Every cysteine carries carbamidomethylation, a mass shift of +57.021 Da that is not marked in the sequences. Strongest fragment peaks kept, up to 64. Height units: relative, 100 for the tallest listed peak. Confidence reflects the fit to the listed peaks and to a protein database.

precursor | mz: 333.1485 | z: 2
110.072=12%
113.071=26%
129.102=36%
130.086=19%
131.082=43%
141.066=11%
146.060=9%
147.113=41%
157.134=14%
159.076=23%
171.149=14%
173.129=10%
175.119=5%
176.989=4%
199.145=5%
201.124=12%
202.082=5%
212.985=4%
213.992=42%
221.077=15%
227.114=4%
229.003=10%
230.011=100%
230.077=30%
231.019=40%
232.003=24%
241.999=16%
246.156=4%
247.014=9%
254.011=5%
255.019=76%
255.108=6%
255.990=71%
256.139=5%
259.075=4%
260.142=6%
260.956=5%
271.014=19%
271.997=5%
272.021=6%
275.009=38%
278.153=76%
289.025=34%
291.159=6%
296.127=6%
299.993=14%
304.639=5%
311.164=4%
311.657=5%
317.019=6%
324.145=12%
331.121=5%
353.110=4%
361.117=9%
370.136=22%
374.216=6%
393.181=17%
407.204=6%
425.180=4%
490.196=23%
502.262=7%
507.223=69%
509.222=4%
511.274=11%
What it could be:
1. GTNDMK	firm, 99%
Modified residues: none; Elemental formula: C25H44N8O11S; Mass error: -3.9 ppm; Share of listed intensity explained: 36%; From protein: T-complex protein 1 subunit epsilon (CCT5, P48643); Order not shown by the fragments: none
Ions assigned:
147.113 → y1
278.153 → y2
393.181 → y3
507.223 → y4
304.639 → y5^2
159.076 → b2
129.102 → y1-H2O
130.086 → y1-NH3
260.142 → y2-H2O
490.196 → y4-NH3
296.127 → y5-NH3^2
141.066 → b2-H2O
255.108 → b3-H2O
370.136 → b4-H2O
131.082 → a2
324.145 → p-H2O^2
361.117 → internal NDM

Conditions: The material is from Homo sapiens. The sample was digested using trypsin. Fragmentation by HCD.